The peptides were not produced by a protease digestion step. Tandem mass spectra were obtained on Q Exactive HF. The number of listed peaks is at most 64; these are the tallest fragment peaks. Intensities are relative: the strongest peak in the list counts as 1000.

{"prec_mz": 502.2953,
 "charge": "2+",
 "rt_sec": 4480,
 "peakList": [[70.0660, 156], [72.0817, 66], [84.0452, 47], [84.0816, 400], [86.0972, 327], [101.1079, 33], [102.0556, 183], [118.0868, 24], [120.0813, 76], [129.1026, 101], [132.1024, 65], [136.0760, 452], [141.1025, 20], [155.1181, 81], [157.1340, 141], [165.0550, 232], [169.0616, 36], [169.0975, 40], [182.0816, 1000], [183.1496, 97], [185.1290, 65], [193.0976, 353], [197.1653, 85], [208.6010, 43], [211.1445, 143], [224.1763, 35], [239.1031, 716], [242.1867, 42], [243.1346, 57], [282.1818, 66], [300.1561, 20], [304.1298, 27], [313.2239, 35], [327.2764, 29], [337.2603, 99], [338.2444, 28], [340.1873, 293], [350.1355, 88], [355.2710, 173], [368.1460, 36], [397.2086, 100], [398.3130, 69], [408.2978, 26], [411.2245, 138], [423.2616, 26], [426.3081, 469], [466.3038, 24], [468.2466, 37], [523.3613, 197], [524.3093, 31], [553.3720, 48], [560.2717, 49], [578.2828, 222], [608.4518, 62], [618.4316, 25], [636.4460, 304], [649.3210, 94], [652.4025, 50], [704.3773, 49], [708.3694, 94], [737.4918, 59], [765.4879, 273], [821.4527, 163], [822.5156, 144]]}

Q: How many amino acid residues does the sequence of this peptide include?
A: 9 amino acid residues.

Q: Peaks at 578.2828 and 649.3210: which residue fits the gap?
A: Here the gap is 71.0382, a match for alanine (A) with its residue mass of 71.0371.

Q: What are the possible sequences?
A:
1) KLIAPLEGY [0.99]

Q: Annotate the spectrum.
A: imm. P 70.0660, imm. E-18 84.0452, imm. K-17 84.0816, imm. L/I 86.0972, a1 101.1079, imm. E 102.0556, imm. Y 136.0760, internal AP-28 141.1025, internal IA-28 157.1340, internal AP 169.0975, y1 182.0816, internal PL-28 183.1496, internal IA 185.1290, internal PL 211.1445, b2-18 224.1763, y2 239.1031, b2 242.1867, internal LE 243.1346, internal IAP 282.1818, internal LEG 300.1561, a3 327.2764, b3-18 337.2603, b3-17 338.2444, internal PLE 340.1873, y3-18 350.1355, b3 355.2710, y3 368.1460, internal PLEG 397.2086, a4 398.3130, b4-18 408.2978, internal APLE 411.2245, b4 426.3081, b5 523.3613, y5-18 560.2717, y5 578.2828, a6 608.4518, b6-18 618.4316, b6 636.4460, y6 649.3210, a7 737.4918, b7 765.4879, b8 822.5156

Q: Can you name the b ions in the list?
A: b2, b3, b4, b5, b6, b7 and b8.

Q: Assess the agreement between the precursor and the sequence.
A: Calculated m/z 502.2948 implies an error of +1.1 ppm.

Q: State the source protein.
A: Voltage-gated chloride channel TMC4 (TMC4, Q7Z404), residues 412 to 420.